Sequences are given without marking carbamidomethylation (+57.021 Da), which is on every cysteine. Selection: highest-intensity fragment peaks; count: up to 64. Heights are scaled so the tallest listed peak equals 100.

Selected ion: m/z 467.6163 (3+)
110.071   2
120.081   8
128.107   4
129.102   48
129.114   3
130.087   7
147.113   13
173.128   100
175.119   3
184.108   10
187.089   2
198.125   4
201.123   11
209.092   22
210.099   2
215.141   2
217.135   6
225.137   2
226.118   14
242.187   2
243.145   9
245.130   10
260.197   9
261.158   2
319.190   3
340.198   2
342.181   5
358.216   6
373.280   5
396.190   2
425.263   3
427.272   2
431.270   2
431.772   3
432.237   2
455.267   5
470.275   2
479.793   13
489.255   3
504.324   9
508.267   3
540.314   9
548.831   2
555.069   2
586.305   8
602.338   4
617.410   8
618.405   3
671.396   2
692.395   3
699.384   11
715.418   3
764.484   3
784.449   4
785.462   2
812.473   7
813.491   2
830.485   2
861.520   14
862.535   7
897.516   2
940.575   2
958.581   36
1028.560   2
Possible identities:
  SLNKPPFLMLLK	firm
Modifications: none | Chemical formula: C67H113N15O15S | Calculated monoisotopic mass: 1399.8261 Da | Cleavages seen: 9 of 11 | Species: Homo sapiens | Observed mass: 1399.827 Da | Peptide ends: one end was not made by the enzyme | Residues the ladder does not order: S1-L2, N3-K4
Peaks accounted for: imm(F) (120.081) | y1-H2O (129.102) | y1-NH3 (130.087) | y1 (147.113) | a2 (173.128) | b2 (201.123) | int. PF-CO (217.135) | y2-H2O (242.187) | int. NK (243.145) | int. PF (245.130) | y2 (260.197) | int. FL (261.158) | b6++ (319.190) | int. NKP (340.198) | int. PPF (342.181) | int. LML (358.216) | y3 (373.280) | y7++ (431.270) | int. PPFL (455.267) | int. KPPF (470.275) | y8++ (479.793) | int. PFLM (489.255) | y4 (504.324) | b5 (540.314) | int. PPFLM (586.305) | int. PFLML (602.338) | y5 (617.410) | int. PFLMLL (715.418) | y6 (764.484) | b7 (784.449) | y7 (861.520) | b8 (897.516) | y8 (958.581) | b9 (1028.560)

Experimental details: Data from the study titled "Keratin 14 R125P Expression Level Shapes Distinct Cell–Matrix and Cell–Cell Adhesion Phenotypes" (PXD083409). The sample was sourced from Homo sapiens. The sample: material: integrin adhesion complexes from keratinocytes; time: 72 h culture; extract: DTBP-crosslinked integrin adhesion complex isolation, in-gel trypsin digestion. The protease here was trypsin. Measured on Q Exactive HF.